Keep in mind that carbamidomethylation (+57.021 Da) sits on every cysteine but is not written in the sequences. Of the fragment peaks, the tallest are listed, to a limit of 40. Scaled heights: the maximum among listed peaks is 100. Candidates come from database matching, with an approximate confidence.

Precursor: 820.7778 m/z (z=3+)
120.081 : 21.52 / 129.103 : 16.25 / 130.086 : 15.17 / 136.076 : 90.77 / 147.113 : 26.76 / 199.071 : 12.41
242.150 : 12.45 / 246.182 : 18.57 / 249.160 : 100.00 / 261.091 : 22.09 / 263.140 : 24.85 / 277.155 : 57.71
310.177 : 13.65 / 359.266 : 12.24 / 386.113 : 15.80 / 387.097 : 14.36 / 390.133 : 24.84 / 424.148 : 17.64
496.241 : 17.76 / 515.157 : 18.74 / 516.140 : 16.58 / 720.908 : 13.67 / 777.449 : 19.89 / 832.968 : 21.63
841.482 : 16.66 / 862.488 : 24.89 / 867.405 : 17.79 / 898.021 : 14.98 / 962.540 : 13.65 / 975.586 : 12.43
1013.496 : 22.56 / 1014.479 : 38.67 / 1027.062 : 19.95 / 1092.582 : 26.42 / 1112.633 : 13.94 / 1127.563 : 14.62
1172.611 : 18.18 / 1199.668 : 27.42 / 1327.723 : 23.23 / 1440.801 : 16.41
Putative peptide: LYMEEIQLLQSHISETSVIVK
Est. probability: 99%
Modifications: none | Elemental formula: C110H182N26O35S | Share of listed intensity explained: 69% | Cleavages seen: 14 of 20 | Protein match: Keratin, type II cuticular Hb4 (KRT84, Q9NSB2) | Position in protein: 301-321 | Organism: Homo sapiens | Residues the ladder does not order: L1-Y2, H12-I13, S14-V18
Interpreted peaks: 129.103: y1-H2O, 130.086: y1-NH3, 136.076: imm Y, 147.113: y1, 242.150: int(IQ), 246.182: y2, 249.160: a2, 261.091: int(ME), 277.155: b2, 359.266: y3, 390.133: int(MEE), 720.908: y13^2, 777.449: y14^2, 832.968: y15-NH3^2, 841.482: y15^2, 862.488: y8, 898.021: y16^2, 962.540: y17^2, 1027.062: y18^2, 1092.582: y19^2, 1112.633: y10, 1199.668: y11, 1327.723: y12, 1440.801: y13

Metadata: Species: Homo sapiens. Sample details: material: stimulated saliva; extract: LysC and trypsin digest; method: nano-LC C18 reversed phase, Q Exactive HF, top12 DDA HCD. Fragmented using HCD.